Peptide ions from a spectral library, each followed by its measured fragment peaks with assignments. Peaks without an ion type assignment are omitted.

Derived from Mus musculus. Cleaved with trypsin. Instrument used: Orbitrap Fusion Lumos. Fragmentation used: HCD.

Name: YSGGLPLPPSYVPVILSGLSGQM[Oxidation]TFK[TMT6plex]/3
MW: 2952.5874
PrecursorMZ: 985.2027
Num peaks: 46
136.075 283 imm. Y
169.133 209 internal VP-CO
183.149 135 internal LP-CO
197.128 383 internal VP
211.144 132 internal LP
230.170 410 cleaved tag
282.145 87 internal PPS
310.212 277 internal PVI
315.166 165 internal SGGL
348.155 94 internal PSY
365.145 104 b4
376.275 850 y1
445.208 377 internal PPSY
450.235 236 a5
478.229 139 b5
523.344 646 y2
544.276 999 internal PPSYV
547.288 131 a6
575.282 139 b6
606.381 91 y3-H2O
624.392 679 y3
641.329 85 internal PPSYVP
660.371 263 a7
688.367 221 b7
707.428 503 y4-CH4SO
771.427 311 y4
835.486 150 y5-CH4SO
853.481 310 y14-NH3^2
892.509 670 y6-CH4SO
956.506 269 y6
969.503 85 b10
979.540 856 y7-CH4SO
1043.539 354 y7
1092.620 124 y8-CH4SO
1132.567 305 b11
1149.646 347 y9-CH4SO
1203.640 128 a12
1213.639 193 y9
1231.635 682 b12
1236.678 407 y10-CH4SO
1300.676 179 y10
1349.762 207 y11-CH4SO
1413.761 95 y11
1427.756 279 b14
1540.839 98 b15
1658.967 145 y14-CH4SO
Confidence in the match: almost certain, 99%

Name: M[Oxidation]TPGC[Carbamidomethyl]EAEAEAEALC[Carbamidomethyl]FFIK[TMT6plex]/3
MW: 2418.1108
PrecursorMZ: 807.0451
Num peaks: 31
120.081 417 imm. F
133.043 107 imm. C(cam)
155.081 50 internal PG
201.087 267 internal EA
221.096 65 a2
230.170 299 cleaved tag
249.090 60 b2
272.124 59 internal AEA
280.111 145 internal C[Carbamidomethyl]F-CO
308.106 66 internal C[Carbamidomethyl]F
315.112 82 internal PGC[Carbamidomethyl]
376.276 999 y1
444.155 93 internal PGC[Carbamidomethyl]E
489.360 606 y2
515.192 94 internal PGC[Carbamidomethyl]EA
636.429 622 y3
644.235 177 internal PGC[Carbamidomethyl]EAE
692.240 58 b6
745.267 58 b7-H2O
763.274 65 b7
783.497 456 y4
874.307 97 b8-H2O
892.317 227 b8
943.527 410 y5
945.345 125 b9-H2O
963.355 148 b9
1056.611 122 y6
1074.387 91 b10-H2O
1092.399 205 b10
1163.439 99 b11
1363.517 75 b13
Confidence in the match: almost certain, 98%